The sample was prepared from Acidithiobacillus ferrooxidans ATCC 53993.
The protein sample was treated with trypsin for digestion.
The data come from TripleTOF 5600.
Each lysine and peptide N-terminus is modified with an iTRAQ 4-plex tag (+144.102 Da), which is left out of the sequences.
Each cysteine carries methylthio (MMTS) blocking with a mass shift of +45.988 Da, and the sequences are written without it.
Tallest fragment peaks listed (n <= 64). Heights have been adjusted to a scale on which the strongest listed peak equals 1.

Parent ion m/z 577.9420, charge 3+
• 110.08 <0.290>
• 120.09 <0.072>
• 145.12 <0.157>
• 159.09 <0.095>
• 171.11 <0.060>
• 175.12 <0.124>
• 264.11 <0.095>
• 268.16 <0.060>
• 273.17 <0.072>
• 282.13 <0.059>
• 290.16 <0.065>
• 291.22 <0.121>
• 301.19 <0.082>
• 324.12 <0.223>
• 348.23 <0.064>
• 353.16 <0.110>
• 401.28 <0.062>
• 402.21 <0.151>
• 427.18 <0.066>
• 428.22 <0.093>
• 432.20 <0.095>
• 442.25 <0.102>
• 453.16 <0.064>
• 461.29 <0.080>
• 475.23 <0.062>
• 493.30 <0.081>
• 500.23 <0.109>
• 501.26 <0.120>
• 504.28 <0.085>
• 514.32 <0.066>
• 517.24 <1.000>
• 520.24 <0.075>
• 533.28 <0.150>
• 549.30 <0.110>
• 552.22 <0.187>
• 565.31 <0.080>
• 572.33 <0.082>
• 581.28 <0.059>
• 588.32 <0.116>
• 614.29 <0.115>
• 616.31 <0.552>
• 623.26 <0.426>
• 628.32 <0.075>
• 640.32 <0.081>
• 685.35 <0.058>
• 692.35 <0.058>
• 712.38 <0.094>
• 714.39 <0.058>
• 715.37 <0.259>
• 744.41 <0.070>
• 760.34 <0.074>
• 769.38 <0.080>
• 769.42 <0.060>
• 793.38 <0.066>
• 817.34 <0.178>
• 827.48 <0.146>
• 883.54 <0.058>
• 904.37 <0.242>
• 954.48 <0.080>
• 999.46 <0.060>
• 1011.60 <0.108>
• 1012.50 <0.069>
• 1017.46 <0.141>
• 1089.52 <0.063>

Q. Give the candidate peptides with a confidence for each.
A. QEDVVLSGHAVECR, 99%

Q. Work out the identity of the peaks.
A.
* 171.11 = int. AV
* 324.12 = y2
* 402.21 = b2
* 453.16 = y3
* 500.23 = y9-H2O++
* 517.24 = b3
* 552.22 = y4
* 616.31 = b4
* 623.26 = y5
* 715.37 = b5
* 817.34 = y7
* 904.37 = y8
* 954.48 = b8-H2O
* 999.46 = y9-H2O
* 1017.46 = y9

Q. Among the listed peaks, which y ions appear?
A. y2, y3, y4, y5, y7, y8 and y9.

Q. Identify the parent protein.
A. Biotin carboxylase (accC, A0A2W1KKB3), residues 327 to 340.

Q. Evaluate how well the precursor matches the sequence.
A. Calculated m/z: 577.9473; error: -9.2 ppm.